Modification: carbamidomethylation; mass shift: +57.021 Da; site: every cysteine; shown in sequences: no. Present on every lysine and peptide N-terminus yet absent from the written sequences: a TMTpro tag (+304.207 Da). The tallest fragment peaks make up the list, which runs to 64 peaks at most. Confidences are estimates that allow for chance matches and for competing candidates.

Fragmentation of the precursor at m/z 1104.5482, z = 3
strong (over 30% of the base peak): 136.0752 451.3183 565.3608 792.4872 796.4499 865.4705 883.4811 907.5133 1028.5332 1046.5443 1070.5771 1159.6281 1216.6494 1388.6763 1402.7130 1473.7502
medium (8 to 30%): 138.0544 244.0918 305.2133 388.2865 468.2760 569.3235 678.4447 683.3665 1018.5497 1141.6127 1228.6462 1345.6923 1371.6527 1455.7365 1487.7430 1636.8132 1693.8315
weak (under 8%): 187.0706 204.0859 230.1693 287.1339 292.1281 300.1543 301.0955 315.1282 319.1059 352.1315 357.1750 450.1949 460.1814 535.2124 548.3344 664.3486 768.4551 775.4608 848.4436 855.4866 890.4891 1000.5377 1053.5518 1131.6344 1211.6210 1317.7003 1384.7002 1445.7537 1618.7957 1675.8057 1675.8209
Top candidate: YTNLSYIGEGAYGMVCSAYDNLNK
Estimated probability: 0.99
Modifications: only the fixed ones; Precursor mass error: +2.8 ppm; Matched intensity: 95%; Bonds covered: 23 of 23; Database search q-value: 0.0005; From protein: Mitogen-activated protein kinase 1 (Mapk1, P63086); Organism: Rattus norvegicus; Measured neutral mass: 3310.623 Da
Peak assignments: 136.0752 imm. Y | 187.0706 int. GE | 244.0918 int. GEG | 292.1281 int. GAY | 300.1543 int. IGE | 301.0955 int. CSA-H2O | 305.2133 whole tag | 315.1282 int. GEGA | 319.1059 int. CSA | 352.1315 int. YGM | 357.1750 int. IGEG | 451.3183 y(1) | 468.2760 b(1) | 548.3344 y(2)-NH3 | 565.3608 y(2) | 569.3235 b(2) | 678.4447 y(3) | 683.3665 b(3) | 768.4551 a(4) | 775.4608 y(4)-NH3 | 792.4872 y(4) | 796.4499 b(4) | 855.4866 a(5) | 865.4705 b(5)-H2O | 883.4811 b(5) | 890.4891 y(5)-NH3 | 907.5133 y(5) | 1018.5497 a(6) | 1028.5332 b(6)-H2O | 1046.5443 b(6) | 1053.5518 y(6)-NH3 | 1070.5771 y(6) | 1131.6344 a(7) | 1141.6127 y(7) | 1159.6281 b(7) | 1211.6210 y(8)-NH3 | 1216.6494 b(8) | 1228.6462 y(8) | 1317.7003 a(9) | 1345.6923 b(9) | 1371.6527 y(9)-NH3 | 1384.7002 b(10)-H2O | 1388.6763 y(9) | 1402.7130 b(10) | 1445.7537 a(11) | 1455.7365 b(11)-H2O | 1473.7502 b(11) | 1487.7430 y(10) | 1618.7957 y(11) | 1636.8132 b(12) | 1675.8057 y(12) | 1675.8209 b(13)-H2O | 1693.8315 b(13)

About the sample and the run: The sample was obtained from Rattus norvegicus. Proteins were digested with trypsin. These spectra were measured on Q Exactive HF.